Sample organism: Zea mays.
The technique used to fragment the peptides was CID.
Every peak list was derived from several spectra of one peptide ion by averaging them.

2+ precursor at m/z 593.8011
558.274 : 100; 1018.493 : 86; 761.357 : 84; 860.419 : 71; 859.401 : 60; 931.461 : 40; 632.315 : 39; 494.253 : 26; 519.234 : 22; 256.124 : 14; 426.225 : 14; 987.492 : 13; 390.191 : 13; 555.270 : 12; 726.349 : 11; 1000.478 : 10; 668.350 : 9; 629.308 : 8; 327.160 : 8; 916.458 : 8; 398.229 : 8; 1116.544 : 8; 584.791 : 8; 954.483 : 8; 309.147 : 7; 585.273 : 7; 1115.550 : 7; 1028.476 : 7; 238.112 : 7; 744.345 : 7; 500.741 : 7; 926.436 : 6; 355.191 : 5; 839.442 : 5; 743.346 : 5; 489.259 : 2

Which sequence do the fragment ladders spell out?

The precursor sits at m/z 593.8011 with charge 2+, so the neutral mass is 1185.588 Da.

y ladder from the C-terminus, baseline water + proton = 19.018:
y? 390.191: +371.173 = residues not identified by this step
y? 519.234: +129.043 = E
y? 632.315: +113.081 = L/I
y? 761.357: +129.042 = E
y? 860.419: +99.062 = V
y? 931.461: +71.042 = A
y? 1018.493: +87.032 = S
y? 1115.550: +97.057 = P
Remaining mass between the last y ion and MH+: 71.04 = A

b series from the N-terminal end, starting value H+ (1.007):
b? 256.124: +255.117 = residues not identified by this step
b? 327.160: +71.036 = A
b? 426.225: +99.065 = V
b? 555.270: +129.045 = E
b? 668.350: +113.080 = L/I
b? 926.436: +258.086 = a mass that would fit E + E
Whole peptide (MH+, less water) minus the last b ion: 242.15 = possibly K + N (order not shown)

Across the two ladders, b 926.436 to the complement of y 390.191: 129.02 = E

Reading, N- to C-terminus: APSAVELEE(242.15 Da) (unresolved stretches are given as masses). Each L may be isoleucine.

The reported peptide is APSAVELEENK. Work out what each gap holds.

Gap 242.15 -> NK (242.138)
The peptide's calculated mass is 1185.588 Da.

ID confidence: 0.99
Identified fragments: 238.112 = b3-18; 256.124 = b3; 309.147 = b4-18; 327.160 = b4; 355.191 = internal-PSAV; 390.191 = y3; 398.229 = a5; 426.225 = b5; 500.741 = y9-18^2; 519.234 = y4; 555.270 = b6; 558.274 = y10^2; 584.791 = precursor-18^2; 585.273 = precursor-17^2; 632.315 = y5; 668.350 = b7; 743.346 = y6-18; 761.357 = y6; 860.419 = y7; 926.436 = b9; 931.461 = y8; 1000.478 = y9-18; 1018.493 = y9; 1115.550 = y10; 1116.544 = y10 M+1